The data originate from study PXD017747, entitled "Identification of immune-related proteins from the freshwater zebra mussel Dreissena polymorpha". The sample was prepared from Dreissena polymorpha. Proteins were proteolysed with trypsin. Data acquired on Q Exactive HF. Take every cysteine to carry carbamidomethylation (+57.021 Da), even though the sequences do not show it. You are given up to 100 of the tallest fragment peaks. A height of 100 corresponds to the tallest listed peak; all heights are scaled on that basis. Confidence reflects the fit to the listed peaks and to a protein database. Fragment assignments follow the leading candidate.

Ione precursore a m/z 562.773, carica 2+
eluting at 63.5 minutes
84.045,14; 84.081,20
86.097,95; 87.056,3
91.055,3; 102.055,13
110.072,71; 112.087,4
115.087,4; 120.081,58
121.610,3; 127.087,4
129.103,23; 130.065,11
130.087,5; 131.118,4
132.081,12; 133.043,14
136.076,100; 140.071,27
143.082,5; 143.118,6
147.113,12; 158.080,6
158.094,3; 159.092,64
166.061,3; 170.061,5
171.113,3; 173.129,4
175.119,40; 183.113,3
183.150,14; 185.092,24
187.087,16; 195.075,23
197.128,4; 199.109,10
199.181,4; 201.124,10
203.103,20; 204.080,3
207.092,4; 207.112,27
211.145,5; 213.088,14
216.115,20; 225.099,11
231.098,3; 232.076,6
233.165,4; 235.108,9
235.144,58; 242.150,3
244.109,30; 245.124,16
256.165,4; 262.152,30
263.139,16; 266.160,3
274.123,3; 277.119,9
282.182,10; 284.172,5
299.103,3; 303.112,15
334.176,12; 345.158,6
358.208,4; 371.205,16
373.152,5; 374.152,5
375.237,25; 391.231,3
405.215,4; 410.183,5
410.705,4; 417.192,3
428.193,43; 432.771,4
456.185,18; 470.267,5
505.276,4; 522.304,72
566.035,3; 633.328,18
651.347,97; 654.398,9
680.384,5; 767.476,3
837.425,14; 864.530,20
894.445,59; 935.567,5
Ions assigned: 175.119 y1 +R | 262.152 y2 +S | 375.237 y3 +I | 522.304 y4 +F | 651.347 y5 +E | 837.425 y6 +W | 894.445 y7 +G | 231.098 b2 +ET | 158.094 y1-NH3 | 245.124 y2-NH3 | 358.208 y3-NH3 | 505.276 y4-NH3 | 410.705 y6-NH3(2+) | 213.088 b2-H2O | 456.185 b4-H2O | 102.055 a1 | 203.103 a2 | 173.129 int(IS-CO) | 183.113 int(IS-H2O) | 201.124 int(IS) | 216.115 int(GW-CO) | 244.109 int(GW) | 277.119 int(EF) | 345.158 int(TGW) | 373.152 int(GWE) | 84.045 imm. E-H2O | 86.097 imm. L/I | 112.087 imm. R-NH3 | 120.081 imm. F | 159.092 imm. W
Proposed peptide: ETGWEFISR (prob. 99%)
Modified residues: none
Monoisotopic mass: 1123.5298 Da
Explained intensity: 49%
Bond coverage: 7 of 8
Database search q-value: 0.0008